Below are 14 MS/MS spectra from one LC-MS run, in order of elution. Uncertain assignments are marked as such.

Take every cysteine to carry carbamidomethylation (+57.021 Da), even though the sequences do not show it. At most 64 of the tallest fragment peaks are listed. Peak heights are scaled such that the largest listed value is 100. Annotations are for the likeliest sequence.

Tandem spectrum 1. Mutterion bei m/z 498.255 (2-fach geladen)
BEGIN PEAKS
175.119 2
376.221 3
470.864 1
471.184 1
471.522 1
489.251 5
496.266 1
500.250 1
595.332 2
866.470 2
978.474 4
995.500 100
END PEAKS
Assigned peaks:
* 175.119 = y1
* 496.266 = y4
* 595.332 = y5
* 376.221 = y6++
* 866.470 = y7
* 500.250 = b4
* 489.251 = p-H2O++
* 995.500 = p
Peptide: EDRVPHSR (prob. 0.90)
Calculated monoisotopic mass: 994.4944 Da

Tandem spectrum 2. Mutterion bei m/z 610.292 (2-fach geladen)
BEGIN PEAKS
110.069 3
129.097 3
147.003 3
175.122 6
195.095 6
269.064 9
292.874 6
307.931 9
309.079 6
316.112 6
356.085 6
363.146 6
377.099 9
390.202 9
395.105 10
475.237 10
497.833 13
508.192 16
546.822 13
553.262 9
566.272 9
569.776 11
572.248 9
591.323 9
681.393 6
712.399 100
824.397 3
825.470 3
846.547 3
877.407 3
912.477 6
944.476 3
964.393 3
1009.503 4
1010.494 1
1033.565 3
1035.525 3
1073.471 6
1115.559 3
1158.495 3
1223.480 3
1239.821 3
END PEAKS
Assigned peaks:
* 390.202 = y3
* 712.399 = y6
* 825.470 = y7
* 395.105 = b3
* 508.192 = b4
* 1073.471 = b9
* 377.099 = b3-H2O
Peptide: M(ox)CSIPPKNEK (prob. 0.90)
Calculated monoisotopic mass: 1218.5737 Da

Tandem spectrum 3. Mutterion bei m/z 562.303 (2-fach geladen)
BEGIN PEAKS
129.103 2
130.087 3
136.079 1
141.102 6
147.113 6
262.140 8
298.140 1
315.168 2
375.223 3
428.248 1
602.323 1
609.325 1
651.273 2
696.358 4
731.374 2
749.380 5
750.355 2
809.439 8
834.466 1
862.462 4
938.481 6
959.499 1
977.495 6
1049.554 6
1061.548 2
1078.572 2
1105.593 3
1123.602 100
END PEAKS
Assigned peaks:
* 147.113 = y1
* 262.140 = y2
* 375.223 = y3
* 938.481 = y8
* 749.380 = b7
* 862.462 = b8
* 977.495 = b9
* 129.103 = y1-H2O
* 130.087 = y1-NH3
* 602.323 = b6-H2O
* 731.374 = b7-H2O
* 959.499 = b9-H2O
* 834.466 = a8
* 1123.602 = p
Peptide: KGSISFELDK (prob. 0.40); alternatively KGSISFEDLK (prob. 0.35)

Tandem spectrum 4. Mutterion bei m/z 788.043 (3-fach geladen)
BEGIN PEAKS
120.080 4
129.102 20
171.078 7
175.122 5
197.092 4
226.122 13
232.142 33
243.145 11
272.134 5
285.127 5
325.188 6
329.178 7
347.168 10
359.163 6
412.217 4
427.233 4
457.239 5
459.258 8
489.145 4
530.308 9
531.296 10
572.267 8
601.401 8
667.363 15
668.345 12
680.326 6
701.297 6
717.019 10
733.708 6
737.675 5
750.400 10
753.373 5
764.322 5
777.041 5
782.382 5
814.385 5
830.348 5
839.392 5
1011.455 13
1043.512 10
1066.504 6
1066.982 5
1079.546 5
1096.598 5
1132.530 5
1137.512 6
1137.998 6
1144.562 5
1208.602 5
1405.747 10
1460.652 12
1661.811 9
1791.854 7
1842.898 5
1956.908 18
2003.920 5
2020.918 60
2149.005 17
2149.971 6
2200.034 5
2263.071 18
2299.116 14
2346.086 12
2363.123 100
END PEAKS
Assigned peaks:
* 175.122 = y1
* 232.142 = y2
* 530.308 = y5
* 667.363 = y6
* 814.385 = y7
* 1661.811 = y14
* 2020.918 = y17
* 2149.005 = y18
* 2263.071 = y19
* 457.239 = b4
* 572.267 = b5
* 701.297 = b6
* 830.348 = b7
* 750.400 = y7-CH4SO
* 1956.908 = y17-CH4SO
* 1066.504 = y18-NH3++
* 197.092 = b2-NH3
* 325.188 = b3-NH3
* 489.145 = int DDEE
* 120.080 = imm. F
Peptide: VNKDDEEFIESNKM(ox)HAINGR (prob. 0.99)
Calculated monoisotopic mass: 2361.1019 Da

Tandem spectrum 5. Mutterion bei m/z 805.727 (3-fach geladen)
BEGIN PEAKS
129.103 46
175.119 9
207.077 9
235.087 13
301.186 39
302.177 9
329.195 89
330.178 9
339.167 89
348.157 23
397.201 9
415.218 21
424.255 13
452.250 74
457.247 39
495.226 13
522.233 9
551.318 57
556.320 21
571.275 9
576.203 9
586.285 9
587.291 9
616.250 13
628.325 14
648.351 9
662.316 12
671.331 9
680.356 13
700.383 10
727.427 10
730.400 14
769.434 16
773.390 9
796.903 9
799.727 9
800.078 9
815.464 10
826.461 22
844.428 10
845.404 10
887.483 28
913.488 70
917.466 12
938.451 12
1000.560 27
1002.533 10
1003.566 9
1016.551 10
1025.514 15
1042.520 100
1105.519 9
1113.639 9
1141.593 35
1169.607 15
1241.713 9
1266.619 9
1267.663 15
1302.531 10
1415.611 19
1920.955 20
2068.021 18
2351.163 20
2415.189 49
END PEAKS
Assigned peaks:
* 301.186 = y3
* 887.483 = y8
* 1000.560 = y9
* 1113.639 = y10
* 1241.713 = y12
* 1920.955 = y19
* 2068.021 = y20
* 348.157 = b3
* 495.226 = b4
* 616.250 = b12++
* 1302.531 = b13
* 1415.611 = b14
* 129.103 = y1-H2O
* 1025.514 = y20-H2O++
* 207.077 = a2
* 799.727 = p-H2O+++
Peptide: M(ox)SIFGHSM(ox)GGHGALICALKNPGK (prob. 0.90)
Calculated monoisotopic mass: 2414.1657 Da

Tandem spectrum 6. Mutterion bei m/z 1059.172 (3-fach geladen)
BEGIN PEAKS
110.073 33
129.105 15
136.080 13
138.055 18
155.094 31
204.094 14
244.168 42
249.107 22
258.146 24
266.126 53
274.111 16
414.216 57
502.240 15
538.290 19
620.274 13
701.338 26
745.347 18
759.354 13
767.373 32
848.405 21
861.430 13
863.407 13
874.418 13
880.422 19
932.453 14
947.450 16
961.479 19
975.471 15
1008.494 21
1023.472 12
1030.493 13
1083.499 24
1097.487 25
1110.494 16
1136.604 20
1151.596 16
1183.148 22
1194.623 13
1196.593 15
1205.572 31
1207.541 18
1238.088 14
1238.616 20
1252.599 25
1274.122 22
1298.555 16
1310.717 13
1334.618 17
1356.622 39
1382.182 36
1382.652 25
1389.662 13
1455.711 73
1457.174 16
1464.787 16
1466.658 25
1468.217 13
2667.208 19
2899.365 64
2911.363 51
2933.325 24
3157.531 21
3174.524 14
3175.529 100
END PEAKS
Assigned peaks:
* 538.290 = y4
* 767.373 = y6
* 1008.494 = y8
* 1136.604 = y9
* 1464.787 = y12
* 1238.088 = y21++
* 2899.365 = y25
* 414.216 = b3
* 701.338 = b6
* 848.405 = b7
* 129.105 = y1-H2O
* 258.146 = y2-H2O
* 863.407 = y7-NH3
* 1030.493 = b9-H2O
* 1196.593 = b21-NH3++
* 3175.529 = p
* 110.073 = imm. H
Peptide: LYHSEAFTVNFGDTEEAKKQINDYVEK (prob. 0.90)
Calculated monoisotopic mass: 3174.5146 Da

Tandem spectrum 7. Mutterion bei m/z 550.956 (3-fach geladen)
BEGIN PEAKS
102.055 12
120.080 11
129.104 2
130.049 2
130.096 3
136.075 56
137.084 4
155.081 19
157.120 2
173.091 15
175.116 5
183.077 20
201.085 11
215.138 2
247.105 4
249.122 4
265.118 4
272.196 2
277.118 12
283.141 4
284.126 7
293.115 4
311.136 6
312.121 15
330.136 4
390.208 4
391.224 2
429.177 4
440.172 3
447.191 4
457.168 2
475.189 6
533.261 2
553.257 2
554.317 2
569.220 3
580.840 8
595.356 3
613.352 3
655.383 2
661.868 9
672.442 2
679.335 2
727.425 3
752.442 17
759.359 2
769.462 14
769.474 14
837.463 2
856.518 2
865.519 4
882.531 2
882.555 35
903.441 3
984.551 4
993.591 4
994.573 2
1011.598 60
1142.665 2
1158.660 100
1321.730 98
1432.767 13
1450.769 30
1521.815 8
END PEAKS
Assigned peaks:
* 175.116 = y1
* 769.462 = y6
* 882.555 = y7
* 1011.598 = y8
* 1158.660 = y9
* 1321.730 = y10
* 1450.769 = y11
* 1521.815 = y12
* 201.085 = b2
* 330.136 = b3
* 655.383 = y5-NH3
* 752.442 = y6-NH3
* 865.519 = y7-NH3
* 993.591 = y8-H2O
* 994.573 = y8-NH3
* 1432.767 = y11-H2O
* 183.077 = b2-H2O
* 312.121 = b3-H2O
* 475.189 = b4-H2O
* 102.055 = a1
* 173.091 = a2
* 249.122 = int FE-CO
* 265.118 = int EY-CO
* 277.118 = int FE
* 293.115 = int EY
* 595.356 = int PELVR
* 120.080 = imm. F
* 136.075 = imm. Y
Peptide: EAEYFELPELVRR (prob. 0.99)
Calculated monoisotopic mass: 1649.8413 Da

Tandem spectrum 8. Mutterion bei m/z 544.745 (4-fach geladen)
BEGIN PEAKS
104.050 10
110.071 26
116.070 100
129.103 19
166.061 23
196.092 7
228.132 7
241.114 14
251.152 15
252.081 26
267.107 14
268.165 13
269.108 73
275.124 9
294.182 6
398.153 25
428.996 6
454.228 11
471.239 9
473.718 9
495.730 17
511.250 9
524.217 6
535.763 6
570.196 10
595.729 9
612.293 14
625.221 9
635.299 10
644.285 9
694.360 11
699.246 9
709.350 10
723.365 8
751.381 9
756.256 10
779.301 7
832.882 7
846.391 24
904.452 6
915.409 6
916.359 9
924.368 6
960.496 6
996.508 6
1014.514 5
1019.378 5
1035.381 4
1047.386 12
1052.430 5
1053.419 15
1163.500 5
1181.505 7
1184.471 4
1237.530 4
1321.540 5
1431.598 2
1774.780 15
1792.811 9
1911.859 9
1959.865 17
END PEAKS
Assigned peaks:
* 116.070 = y1
* 269.108 = b2
* 398.153 = b3
* 570.196 = b5
* 699.246 = b6
* 756.256 = b7
* 1047.386 = b10
* 1184.471 = b11
* 1959.865 = b19
* 612.293 = y7-H2O
* 709.350 = y8-H2O
* 1431.598 = b13-H2O
* 241.114 = a2
* 268.165 = int PGL
* 454.228 = int PGLGE
* 511.250 = int PGLGEG
* 694.360 = int PGHHHK
* 110.071 = imm. H
Peptide: MHEGDEGPGHHHKPGLGEGTP (prob. 0.90)
Calculated monoisotopic mass: 2174.9552 Da

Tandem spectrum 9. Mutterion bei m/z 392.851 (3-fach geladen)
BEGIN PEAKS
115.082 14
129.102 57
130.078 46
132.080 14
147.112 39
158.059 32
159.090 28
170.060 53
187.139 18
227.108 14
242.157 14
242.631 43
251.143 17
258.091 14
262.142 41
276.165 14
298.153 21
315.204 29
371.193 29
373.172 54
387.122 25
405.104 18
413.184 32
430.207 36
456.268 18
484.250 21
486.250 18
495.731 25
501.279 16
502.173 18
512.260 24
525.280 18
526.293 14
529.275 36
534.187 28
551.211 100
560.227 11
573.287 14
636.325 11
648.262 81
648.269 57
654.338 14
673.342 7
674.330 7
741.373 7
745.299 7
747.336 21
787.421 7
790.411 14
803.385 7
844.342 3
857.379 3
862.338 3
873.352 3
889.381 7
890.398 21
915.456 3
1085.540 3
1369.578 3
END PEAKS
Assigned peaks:
* 147.112 = y1
* 262.142 = y2
* 551.211 = y4
* 648.269 = y5
* 747.336 = y6
* 495.731 = y8++
* 430.207 = b3
* 529.275 = b4
* 129.102 = y1-H2O
* 373.172 = y3-H2O
* 534.187 = y4-NH3
* 844.342 = y7-H2O
* 298.153 = b2-NH3
* 413.184 = b3-NH3
* 501.279 = a4
* 258.091 = int PC
* 405.104 = int CED
* 159.090 = imm. W
Peptide: WKDVPCEDK (prob. 0.99)
Calculated monoisotopic mass: 1175.5281 Da

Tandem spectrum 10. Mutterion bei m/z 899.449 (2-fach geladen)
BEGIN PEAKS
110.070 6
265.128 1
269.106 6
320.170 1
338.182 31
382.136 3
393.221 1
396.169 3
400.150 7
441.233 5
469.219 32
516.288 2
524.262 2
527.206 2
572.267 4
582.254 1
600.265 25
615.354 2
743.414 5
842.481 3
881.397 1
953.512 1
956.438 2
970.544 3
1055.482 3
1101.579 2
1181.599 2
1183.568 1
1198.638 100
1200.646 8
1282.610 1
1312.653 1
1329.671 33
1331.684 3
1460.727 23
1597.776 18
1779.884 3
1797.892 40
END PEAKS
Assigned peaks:
* 516.288 = y4
* 615.354 = y5
* 743.414 = y6
* 842.481 = y7
* 970.544 = y8
* 1101.579 = y9
* 1198.638 = y10
* 1329.671 = y11
* 1460.727 = y12
* 1597.776 = y13
* 338.182 = b3
* 469.219 = b4
* 600.265 = b5
* 1055.482 = b9
* 1282.610 = b11
* 953.512 = y8-NH3
* 1181.599 = y10-NH3
* 1312.653 = y11-NH3
* 320.170 = b3-H2O
* 582.254 = b5-H2O
* 572.267 = a5
* 1797.892 = p
* 269.106 = int HM
* 400.150 = int HMM
* 110.070 = imm. H
Peptide: TVHMMPMQVQVQVNR (prob. 0.99)
Calculated monoisotopic mass: 1796.8848 Da

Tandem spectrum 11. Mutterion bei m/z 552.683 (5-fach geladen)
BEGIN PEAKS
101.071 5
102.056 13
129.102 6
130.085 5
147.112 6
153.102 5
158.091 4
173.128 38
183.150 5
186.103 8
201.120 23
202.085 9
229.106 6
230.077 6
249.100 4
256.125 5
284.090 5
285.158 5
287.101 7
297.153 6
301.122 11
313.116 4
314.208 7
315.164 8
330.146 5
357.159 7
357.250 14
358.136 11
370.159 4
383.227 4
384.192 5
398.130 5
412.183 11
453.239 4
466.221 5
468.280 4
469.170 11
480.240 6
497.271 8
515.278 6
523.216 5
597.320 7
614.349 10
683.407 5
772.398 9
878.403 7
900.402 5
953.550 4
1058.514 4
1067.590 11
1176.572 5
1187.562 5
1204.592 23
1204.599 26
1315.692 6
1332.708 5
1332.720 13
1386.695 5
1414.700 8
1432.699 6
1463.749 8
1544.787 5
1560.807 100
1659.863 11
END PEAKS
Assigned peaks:
* 147.112 = y1
* 357.250 = y3
* 683.407 = y6
* 953.550 = y8
* 1067.590 = y9
* 1332.708 = y11
* 1463.749 = y12
* 1560.807 = y13
* 1659.863 = y14
* 201.120 = b2
* 314.208 = b3
* 515.278 = b5
* 614.349 = b6
* 129.102 = y1-H2O
* 130.085 = y1-NH3
* 468.280 = y4-NH3
* 1315.692 = y11-NH3
* 772.398 = y13-NH3++
* 383.227 = b4-H2O
* 497.271 = b5-H2O
* 597.320 = b6-NH3
* 173.128 = a2
* 230.077 = int DN
* 297.153 = int LSN-H2O
* 315.164 = int LSN
* 357.159 = int PMQ
* 358.136 = int GDNA
* 101.071 = imm. Q
* 102.056 = imm. E
Peptide: SLLSNVEGDNAVPMQHNNRPTQPLK (prob. 0.99)
Calculated monoisotopic mass: 2758.3821 Da

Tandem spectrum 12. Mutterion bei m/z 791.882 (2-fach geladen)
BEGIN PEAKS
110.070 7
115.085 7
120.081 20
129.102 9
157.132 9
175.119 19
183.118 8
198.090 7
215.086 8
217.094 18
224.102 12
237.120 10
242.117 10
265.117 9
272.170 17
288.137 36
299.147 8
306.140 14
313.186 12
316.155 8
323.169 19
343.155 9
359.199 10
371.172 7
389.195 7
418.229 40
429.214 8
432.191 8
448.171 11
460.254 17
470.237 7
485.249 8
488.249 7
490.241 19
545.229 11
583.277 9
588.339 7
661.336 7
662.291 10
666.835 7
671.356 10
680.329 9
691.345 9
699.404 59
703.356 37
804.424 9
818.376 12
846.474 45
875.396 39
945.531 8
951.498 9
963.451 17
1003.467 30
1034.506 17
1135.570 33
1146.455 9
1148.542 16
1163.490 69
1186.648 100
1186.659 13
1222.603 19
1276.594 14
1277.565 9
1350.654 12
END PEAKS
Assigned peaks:
* 175.119 = y1
* 691.345 = y7
* 804.424 = y8
* 1135.570 = y11
* 1222.603 = y12
* 1350.654 = y13
* 545.229 = b5
* 429.214 = y4-NH3
* 666.835 = y13-H2O++
* 215.086 = b2-H2O
* 875.396 = b8-NH3
* 1276.594 = b13-NH3
* 120.081 = imm. F
Peptide: MTQSPFSLSASVGDR (prob. 0.99)
Calculated monoisotopic mass: 1581.7457 Da

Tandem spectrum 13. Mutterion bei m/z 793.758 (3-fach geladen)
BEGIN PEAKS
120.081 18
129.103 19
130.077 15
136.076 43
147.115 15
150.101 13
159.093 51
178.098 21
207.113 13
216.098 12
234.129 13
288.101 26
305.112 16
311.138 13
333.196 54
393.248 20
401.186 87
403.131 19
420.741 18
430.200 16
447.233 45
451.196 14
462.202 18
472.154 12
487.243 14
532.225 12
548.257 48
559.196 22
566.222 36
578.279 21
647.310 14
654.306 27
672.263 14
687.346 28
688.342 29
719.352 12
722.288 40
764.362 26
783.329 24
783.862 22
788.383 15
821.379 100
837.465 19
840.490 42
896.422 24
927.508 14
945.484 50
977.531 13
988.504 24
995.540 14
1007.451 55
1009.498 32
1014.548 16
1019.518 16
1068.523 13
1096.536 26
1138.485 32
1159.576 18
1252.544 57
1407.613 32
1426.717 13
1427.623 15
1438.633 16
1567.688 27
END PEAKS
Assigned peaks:
* 147.115 = y1
* 840.490 = y8
* 420.741 = y8++
* 927.508 = y9
* 1014.548 = y10
* 837.465 = b8
* 995.540 = b10
* 129.103 = y1-H2O
* 977.531 = b10-H2O
Peptide: TPSPLVLEGTIEQSSPPLSPTTK (prob. 0.90)
Calculated monoisotopic mass: 2378.2581 Da

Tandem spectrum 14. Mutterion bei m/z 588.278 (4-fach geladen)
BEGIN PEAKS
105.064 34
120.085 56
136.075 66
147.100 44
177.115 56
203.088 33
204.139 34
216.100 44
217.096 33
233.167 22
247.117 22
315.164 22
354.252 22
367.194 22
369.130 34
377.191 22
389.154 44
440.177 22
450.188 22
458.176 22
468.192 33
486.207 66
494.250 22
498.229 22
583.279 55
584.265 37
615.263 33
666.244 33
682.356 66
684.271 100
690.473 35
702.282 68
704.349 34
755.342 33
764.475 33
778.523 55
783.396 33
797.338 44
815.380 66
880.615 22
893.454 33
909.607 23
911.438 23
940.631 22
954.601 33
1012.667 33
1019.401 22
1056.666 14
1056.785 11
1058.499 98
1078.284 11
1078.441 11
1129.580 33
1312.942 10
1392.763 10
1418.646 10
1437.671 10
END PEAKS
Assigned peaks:
* 204.139 = y2
* 367.194 = y3
* 583.279 = y5
* 682.356 = y6
* 783.396 = y7
* 911.438 = y8
* 1058.499 = y9
* 486.207 = b4
* 702.282 = b6
* 815.380 = b7
* 893.454 = y8-H2O
* 1418.646 = y12-H2O
* 369.130 = b3-H2O
* 468.192 = b4-H2O
* 684.271 = b6-H2O
* 797.338 = b7-H2O
* 389.154 = int CVE
* 136.075 = imm. Y
Peptide: EPCVESLVSQYFQTVTDYGK (prob. 0.90)
Calculated monoisotopic mass: 2349.0835 Da

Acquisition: Species listed for the study: Homo sapiens and Trypanosoma cruzi cruzi. The study develops an affinity chromatography protocol to deplete glycoproteins, albumin and immunoglobulins from mucinous pseudomyxoma peritonei tumours so that their proteome can be measured. Soft and hard mucin samples from low- and high-grade tumours were compared with control appendix and normal colon tissue by SWATH label-free quantification. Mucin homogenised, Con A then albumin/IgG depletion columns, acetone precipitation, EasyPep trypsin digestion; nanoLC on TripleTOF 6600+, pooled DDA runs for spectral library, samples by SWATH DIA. Peptides were generated by digestion with trypsin. These spectra were measured on TripleTOF 6600.